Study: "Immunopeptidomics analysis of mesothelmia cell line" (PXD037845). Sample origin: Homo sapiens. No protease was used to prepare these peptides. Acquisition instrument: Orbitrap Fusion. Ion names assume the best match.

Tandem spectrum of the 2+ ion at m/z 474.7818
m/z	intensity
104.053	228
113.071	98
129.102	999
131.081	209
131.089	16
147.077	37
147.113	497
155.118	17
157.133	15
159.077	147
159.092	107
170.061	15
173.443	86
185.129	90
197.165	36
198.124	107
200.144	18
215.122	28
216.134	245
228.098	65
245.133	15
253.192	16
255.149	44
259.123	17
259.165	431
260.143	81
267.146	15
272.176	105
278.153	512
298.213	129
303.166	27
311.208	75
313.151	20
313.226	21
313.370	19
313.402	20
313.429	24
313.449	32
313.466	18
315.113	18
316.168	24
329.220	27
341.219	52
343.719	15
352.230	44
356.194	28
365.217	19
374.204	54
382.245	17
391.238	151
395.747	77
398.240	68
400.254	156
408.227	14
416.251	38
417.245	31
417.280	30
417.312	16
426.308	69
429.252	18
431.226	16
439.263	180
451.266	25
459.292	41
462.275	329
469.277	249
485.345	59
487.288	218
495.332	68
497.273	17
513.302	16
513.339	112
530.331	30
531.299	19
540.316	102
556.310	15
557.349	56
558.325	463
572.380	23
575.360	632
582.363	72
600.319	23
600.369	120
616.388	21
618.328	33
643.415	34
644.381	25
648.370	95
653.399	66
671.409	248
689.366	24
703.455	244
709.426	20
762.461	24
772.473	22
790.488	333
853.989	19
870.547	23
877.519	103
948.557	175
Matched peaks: 129.102 y1-18; 575.360 y5; 278.153 y2; 147.113 y1; 558.325 b6; 790.488 y7; 462.275 y4; 469.277 b5-18; 671.409 b7; 216.134 SK internal; 703.455 y6; 104.053 Imm-M; 487.288 b5; 131.081 a2; 439.263 y8^2; 948.557 prec; 400.254 SKLA internal; 391.238 y3; 159.077 b2; 298.213 LAI internal; 198.124 SK-18 internal; 877.519 y8; 540.316 b6-18; 185.129 LA internal; 260.143 y2-18; 395.747 y7^2; 311.208 SKL-18 internal; 426.308 KLAI internal; 653.399 b7-18; 228.098 b3-18; 374.204 b4; 352.230 y6^2; 459.292 a5; 416.251 SSKL internal; 643.415 a7; 530.331 a6; 356.194 b4-18; 303.166 SSK internal; 329.220 SKL internal; 316.168 AIM internal; 772.473 y7-18; 313.226 KLA internal; 429.252 LAIM internal; 343.719 y6-17^2; 245.133 IM internal; 157.133 LA-28 internal
What it could be:
1. ASSKLAIMK (0.99)
Share of listed intensity explained: 76%; Cleavages seen: 8 of 8; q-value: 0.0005; Observed mass: 947.549 Da; Residues whose order the peaks leave open: none